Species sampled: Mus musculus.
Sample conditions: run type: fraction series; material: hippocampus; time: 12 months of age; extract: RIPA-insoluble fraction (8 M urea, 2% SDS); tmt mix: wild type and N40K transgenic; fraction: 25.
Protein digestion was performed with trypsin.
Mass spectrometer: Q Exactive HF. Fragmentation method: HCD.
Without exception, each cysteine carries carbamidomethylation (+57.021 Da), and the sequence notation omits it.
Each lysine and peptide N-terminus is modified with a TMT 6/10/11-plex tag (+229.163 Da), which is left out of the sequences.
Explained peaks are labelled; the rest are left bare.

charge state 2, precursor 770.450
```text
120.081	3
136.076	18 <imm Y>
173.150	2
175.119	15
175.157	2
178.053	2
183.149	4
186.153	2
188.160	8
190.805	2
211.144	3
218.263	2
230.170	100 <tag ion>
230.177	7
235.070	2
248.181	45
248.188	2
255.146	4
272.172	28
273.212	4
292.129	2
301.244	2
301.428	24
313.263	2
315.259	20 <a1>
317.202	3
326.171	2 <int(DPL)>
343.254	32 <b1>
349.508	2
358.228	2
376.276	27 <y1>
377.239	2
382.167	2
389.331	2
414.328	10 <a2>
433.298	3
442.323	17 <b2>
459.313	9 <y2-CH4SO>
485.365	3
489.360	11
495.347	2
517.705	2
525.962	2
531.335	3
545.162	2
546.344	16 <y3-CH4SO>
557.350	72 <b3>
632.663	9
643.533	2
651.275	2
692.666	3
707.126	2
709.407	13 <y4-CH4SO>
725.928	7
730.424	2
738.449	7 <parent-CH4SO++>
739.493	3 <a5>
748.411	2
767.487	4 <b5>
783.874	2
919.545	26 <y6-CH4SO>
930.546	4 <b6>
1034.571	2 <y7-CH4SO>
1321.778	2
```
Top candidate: LVDPLYSM[Oxidation]K
Estimated probability: 0.95
Mods: oxidation on M8
Chemical formula: C65[13C]8H120N12[15N]2O19S
Calculated monoisotopic mass: 1538.8784 Da
From protein: Glucosamine-6-phosphate deaminase 2 (Gnpda2, Q9CRC9)
Position in protein: 265-273
Taxon: Mus musculus
Precursor neutral mass: 1538.885 Da